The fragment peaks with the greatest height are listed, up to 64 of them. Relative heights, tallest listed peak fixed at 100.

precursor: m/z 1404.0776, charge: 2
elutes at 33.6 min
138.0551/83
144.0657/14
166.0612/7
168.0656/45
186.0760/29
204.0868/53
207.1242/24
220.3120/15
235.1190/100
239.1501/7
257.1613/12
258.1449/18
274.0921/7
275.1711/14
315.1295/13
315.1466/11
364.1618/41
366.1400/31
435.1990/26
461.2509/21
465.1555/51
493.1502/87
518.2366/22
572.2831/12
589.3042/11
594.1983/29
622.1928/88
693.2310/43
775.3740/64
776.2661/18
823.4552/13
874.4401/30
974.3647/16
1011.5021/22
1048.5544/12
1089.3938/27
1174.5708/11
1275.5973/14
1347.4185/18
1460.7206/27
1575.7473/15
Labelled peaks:
- PH-CO internal, 207.1242
- PH internal, 235.1190
- y2-H2O+, 257.1613
- y2-NH3+, 258.1449
- y2+, 275.1711
- GEQ internal, 315.1295
- QW internal, 315.1466
- PHE internal, 364.1618
- PHEA internal, 435.1990
- y3+, 461.2509
- a4+, 465.1555
- b4+, 493.1502
- y4-NH3+, 572.2831
- y4+, 589.3042
- a5+, 594.1983
- b5+, 622.1928
- b6+, 693.2310
- y6+, 775.3740
- b7-H2O+, 776.2661
- y7+, 874.4401
- y8+, 1011.5021
- y9+, 1174.5708
- y10+, 1275.5973
- b11+, 1347.4185
- y12+, 1460.7206
- y13+, 1575.7473
Interpretation: C[Pyro-carbamidomethyl]DPHEATC[Carbamidomethyl]YDDGKTYHVGEQWQK
Assignment confidence: 0.70
Other possibilities: something unlisted 0.30
Observed mass: 2806.141 Da

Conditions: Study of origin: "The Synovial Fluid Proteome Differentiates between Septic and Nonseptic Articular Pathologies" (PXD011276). The specimen is from Equus caballus. Conditions of this sample: material: synovial fluid; health: osteoarthritis; extract: ProteoMiner low-abundance protein enrichment, on-bead tryptic digest. Proteins were cut into peptides with trypsin. The instrument was Q Exactive.